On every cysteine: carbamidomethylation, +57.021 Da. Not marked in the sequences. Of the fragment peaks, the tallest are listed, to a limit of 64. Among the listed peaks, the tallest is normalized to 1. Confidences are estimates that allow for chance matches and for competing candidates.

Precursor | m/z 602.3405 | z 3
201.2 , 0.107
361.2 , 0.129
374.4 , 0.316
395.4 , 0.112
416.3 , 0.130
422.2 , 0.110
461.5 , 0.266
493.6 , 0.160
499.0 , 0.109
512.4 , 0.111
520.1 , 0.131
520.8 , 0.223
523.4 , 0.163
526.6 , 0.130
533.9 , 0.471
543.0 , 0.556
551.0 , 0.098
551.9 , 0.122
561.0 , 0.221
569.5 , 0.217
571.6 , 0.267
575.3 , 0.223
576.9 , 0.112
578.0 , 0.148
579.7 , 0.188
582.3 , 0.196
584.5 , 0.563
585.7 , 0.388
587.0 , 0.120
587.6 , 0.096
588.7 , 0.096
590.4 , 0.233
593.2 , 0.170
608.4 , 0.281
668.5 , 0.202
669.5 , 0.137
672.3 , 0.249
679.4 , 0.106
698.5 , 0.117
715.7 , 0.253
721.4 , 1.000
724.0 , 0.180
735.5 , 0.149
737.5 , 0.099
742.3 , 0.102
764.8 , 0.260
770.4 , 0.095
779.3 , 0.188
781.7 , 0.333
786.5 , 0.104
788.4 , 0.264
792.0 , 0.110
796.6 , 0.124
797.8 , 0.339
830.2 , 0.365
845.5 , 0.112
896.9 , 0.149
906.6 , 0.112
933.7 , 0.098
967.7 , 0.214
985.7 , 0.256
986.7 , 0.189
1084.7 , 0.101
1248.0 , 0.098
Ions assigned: {"374.4": "y4", "608.4": "y6 +FS", "721.4": "y7 +L", "526.6": "b5", "668.5": "b7 +AA", "985.7": "b10 +TDT", "493.6": "b10++", "1084.7": "b11 +V", "543.0": "b11++", "830.2": "b17++", "395.4": "b4-H2O", "967.7": "b10-H2O", "533.9": "b11-H2O++", "461.5": "y5 or y9++", "569.5": "y11++ or a6", "590.4": "y6-H2O or b12-H2O++", "986.7": "b10 M+1"}
First choice: LVEAIAATDTVLFSGAVK [good]
Modifications: none | Elemental formula: C82H137N19O26 | Error: +0.8 ppm | Share of listed intensity explained: 39% | Bonds covered: 7 of 17 | Protein's organism: Acanthamoeba castellanii

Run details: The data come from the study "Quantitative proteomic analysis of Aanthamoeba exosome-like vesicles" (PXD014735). The origin of the sample is Acanthamoeba castellanii. Recorded for this sample: strain: ATCC 30010; material: extracellular vesicles from culture supernatant; medium: PYG medium (proteose peptone yeast extract glucose); extract: exosome-like vesicle protein, trypsin digest, desalted. Protein digestion was performed with trypsin. The mass spectrometer used was LTQ Orbitrap, with CID as the fragmentation method. Fragment m/z values are accurate only to about 0.5.